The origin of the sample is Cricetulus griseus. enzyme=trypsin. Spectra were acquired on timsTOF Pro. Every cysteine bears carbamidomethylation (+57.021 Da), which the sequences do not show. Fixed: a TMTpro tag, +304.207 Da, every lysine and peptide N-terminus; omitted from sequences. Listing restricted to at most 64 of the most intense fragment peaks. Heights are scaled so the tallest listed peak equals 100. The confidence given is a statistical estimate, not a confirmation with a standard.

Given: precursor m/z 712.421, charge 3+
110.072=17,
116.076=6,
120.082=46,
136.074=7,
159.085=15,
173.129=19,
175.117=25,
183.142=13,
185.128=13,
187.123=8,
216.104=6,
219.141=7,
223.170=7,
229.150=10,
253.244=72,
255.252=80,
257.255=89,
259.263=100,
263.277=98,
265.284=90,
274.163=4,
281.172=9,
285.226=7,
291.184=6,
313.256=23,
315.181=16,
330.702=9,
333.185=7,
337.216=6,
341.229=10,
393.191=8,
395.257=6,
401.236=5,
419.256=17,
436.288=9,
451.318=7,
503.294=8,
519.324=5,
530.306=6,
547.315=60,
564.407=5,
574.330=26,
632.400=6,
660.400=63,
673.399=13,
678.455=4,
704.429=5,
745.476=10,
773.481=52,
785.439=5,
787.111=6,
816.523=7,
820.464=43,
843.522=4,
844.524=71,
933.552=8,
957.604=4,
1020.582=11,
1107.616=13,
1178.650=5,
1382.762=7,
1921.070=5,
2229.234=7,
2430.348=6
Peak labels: 120.08 -> immonium F, 175.12 -> y1, 419.26 -> b1, 503.29 -> y4, 519.32 -> a2, 547.32 -> b2, 574.33 -> y5, 632.40 -> a3, 660.40 -> b3, 673.40 -> y6, 773.48 -> b4, 816.52 -> a5, 820.46 -> y7, 844.52 -> b5, 933.55 -> y8, 957.60 -> b6, 1020.58 -> y9, 1107.62 -> y10, 1178.65 -> y11
Call: NQLLAIASSLFVASQLR
Est. probability: 99%
Backbone bonds with an ion: 14 of 16
Order not shown by the fragments: S14-L16